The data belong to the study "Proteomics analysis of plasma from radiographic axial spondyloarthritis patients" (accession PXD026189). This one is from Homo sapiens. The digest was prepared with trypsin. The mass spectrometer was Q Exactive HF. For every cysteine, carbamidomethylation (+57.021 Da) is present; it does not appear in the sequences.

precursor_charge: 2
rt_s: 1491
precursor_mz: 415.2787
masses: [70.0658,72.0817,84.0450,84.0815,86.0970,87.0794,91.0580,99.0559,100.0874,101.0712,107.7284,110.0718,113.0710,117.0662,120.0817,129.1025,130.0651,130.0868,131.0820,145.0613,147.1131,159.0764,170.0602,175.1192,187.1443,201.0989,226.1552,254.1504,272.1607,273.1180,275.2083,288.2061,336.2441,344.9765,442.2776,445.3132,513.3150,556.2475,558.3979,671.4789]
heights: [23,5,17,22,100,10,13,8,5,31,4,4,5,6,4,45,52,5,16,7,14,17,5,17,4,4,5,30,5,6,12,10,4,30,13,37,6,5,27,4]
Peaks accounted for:
* 147.1131 = y1 +K
* 275.2083 = y2 +K
* 445.3132 = y4 +GL
* 558.3979 = y5 +L
* 671.4789 = y6 +L
* 336.2441 = y6^2
* 159.0764 = b2 +GT
* 272.1607 = b3 +L
* 129.1025 = y1-H2O
* 130.0868 = y1-NH3
* 254.1504 = b3-H2O
* 131.0820 = a2
* 84.0815 = immonium K-NH3
* 86.0970 = immonium L/I
Rank 1: GTLLGLKK
Chance of being right: 99%
Other candidates: none close
Precursor error: -0.5 ppm
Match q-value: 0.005
Protein: Alpha-2-macroglobulin (A2M, P01023)
Position in protein: 485-492
Protein's organism: Homo sapiens
Specificity: one end was not made by the enzyme
Order taken from the database: G1-T2, G5-L6